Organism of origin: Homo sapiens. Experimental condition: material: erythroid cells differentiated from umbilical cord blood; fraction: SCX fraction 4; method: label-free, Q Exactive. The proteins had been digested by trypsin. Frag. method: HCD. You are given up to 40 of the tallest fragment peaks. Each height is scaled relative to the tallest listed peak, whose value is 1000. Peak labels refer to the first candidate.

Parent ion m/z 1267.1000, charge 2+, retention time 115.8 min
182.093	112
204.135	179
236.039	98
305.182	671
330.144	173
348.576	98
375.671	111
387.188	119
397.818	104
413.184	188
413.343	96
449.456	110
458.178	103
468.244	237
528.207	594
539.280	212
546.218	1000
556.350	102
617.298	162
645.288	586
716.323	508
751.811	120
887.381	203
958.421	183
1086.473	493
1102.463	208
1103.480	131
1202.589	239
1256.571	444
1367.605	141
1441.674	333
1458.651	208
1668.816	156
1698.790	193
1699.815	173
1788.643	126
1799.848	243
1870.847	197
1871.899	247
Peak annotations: {"182.093": "b2-H2O", "204.135": "y2", "305.182": "y3", "330.144": "b3-NH3", "387.188": "internal TDVA", "468.244": "y4", "539.280": "y5", "546.218": "b5-NH3", "645.288": "b6-NH3", "716.323": "b7-NH3", "887.381": "y8", "958.421": "y9", "1086.473": "y11", "1202.589": "y25^2", "1256.571": "y13", "1367.605": "y14-NH3", "1441.674": "y15", "1698.790": "y18", "1799.848": "y19", "1870.847": "y20"}
Rank 1: QAFTDVATGSLGQGLGAAC[+57.0215]GMAYTGK picked at isotope +1
Posterior probability: 0.90
Modified residues: carbamidomethylation on C19
Formula: C107H170N30O37S2
Theoretical neutral mass: 2531.1785 Da
Matched intensity: 67%
Bond coverage: 13 of 25
Species: Homo sapiens
Observed mass: 2532.185 Da (M+1 peak)